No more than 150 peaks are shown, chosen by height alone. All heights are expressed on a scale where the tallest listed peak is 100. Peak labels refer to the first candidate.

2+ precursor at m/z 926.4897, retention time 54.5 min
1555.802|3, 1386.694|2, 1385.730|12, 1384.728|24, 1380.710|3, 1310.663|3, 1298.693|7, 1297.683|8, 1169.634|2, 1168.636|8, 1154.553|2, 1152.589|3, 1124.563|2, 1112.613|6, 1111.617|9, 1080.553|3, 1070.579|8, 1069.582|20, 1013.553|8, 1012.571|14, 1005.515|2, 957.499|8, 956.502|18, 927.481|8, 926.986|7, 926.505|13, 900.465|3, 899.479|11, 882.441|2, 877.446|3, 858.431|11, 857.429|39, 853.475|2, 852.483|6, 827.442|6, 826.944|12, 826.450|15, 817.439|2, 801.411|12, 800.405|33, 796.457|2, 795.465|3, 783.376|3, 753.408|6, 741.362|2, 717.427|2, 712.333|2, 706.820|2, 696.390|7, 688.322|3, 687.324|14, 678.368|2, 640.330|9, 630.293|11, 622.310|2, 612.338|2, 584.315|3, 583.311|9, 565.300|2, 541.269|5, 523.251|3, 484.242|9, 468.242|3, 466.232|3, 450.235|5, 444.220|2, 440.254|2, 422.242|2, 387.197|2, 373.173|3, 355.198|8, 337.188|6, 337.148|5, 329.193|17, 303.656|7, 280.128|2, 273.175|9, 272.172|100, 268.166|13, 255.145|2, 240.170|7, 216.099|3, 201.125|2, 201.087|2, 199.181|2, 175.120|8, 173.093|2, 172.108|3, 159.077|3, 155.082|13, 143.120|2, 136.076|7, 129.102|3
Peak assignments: y1 +R = 175.120, y2 +P = 272.172, y3 +D[+57.0215] = 444.220, y4 +W = 630.293, y5 +G = 687.324, y6 +L = 800.405, y7 +G = 857.429, y8 +V = 956.502, y9 +L = 1069.582, y10 +V = 1168.636, y11 +E = 1297.683, y12 +S = 1384.728, y15++ +PGL = 826.450, b2 +EA = 201.087, b5 +PGL = 468.242, b8 +SEV = 783.376, y2-NH3 = 255.145, y15-H2O++ = 817.439, b3-H2O = 280.128, b4-H2O = 337.148, b5-H2O = 450.235, a2 = 173.093, a5 = 440.254, int. PG = 155.082, int. LS = 201.125, int. PGL = 268.166, int. PGLS = 355.198, int. PGLSE = 484.242, int. PGLSEV = 583.311, y2 iso1 = 273.175, int. PGLSEV iso1 = 584.315, y5 iso1 = 688.322, y6 iso1 = 801.411, y7 iso1 = 858.431, y8 iso1 = 957.499, y9 iso1 = 1070.579, y10 iso1 = 1169.634, y11 iso1 = 1298.693, y12 iso1 = 1385.730
First choice: EAPGLSEVLVGLGWD[+57.0215]PR
Conf.: leaning, 75%
Measured neutral mass: 1850.965 Da

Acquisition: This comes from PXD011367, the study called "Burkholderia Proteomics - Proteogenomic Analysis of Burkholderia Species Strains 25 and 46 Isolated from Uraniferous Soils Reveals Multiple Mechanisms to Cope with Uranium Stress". The biological source of the sample is Burkholderia sp. H5.7(2011). Digested with trypsin. Spectrometer: Q Exactive.